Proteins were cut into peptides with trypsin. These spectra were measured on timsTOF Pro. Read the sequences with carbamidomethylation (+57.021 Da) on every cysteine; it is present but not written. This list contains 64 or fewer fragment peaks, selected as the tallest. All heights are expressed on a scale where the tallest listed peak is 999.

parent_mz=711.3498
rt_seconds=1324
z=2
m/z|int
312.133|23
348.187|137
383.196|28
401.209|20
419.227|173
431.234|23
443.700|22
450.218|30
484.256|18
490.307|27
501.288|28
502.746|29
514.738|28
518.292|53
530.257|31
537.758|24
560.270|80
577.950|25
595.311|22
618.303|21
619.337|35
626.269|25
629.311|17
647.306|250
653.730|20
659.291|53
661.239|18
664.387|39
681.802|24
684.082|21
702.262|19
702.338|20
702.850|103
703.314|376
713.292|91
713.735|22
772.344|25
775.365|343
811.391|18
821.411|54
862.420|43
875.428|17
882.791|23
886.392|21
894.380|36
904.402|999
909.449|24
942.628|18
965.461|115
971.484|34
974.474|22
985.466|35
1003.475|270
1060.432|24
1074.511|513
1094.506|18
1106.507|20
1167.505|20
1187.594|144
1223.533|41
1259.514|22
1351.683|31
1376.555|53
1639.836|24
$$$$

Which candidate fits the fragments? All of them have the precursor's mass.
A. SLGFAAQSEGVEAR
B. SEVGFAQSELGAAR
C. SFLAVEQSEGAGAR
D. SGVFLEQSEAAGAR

Option C: SFLAVEQSEGAGAR. Counting the matched b and y ions gives 1 for A, 0 for B, 13 for C and 0 for D.

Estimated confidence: 99%
Matched peaks: b3 at 348.187, b4-H2O at 401.209, b4 at 419.227, y5 at 431.234, y9-H2O 2+ at 443.700, b5 at 518.292, y11 2+ at 537.758, y6 at 560.270, y7 at 647.306, p-H2O 2+ at 702.338, y8 at 775.365, b8 at 862.420, y9-H2O at 886.392, y9 at 904.402, y10-H2O at 985.466, y10 at 1003.475, y11 at 1074.511, y12 at 1187.594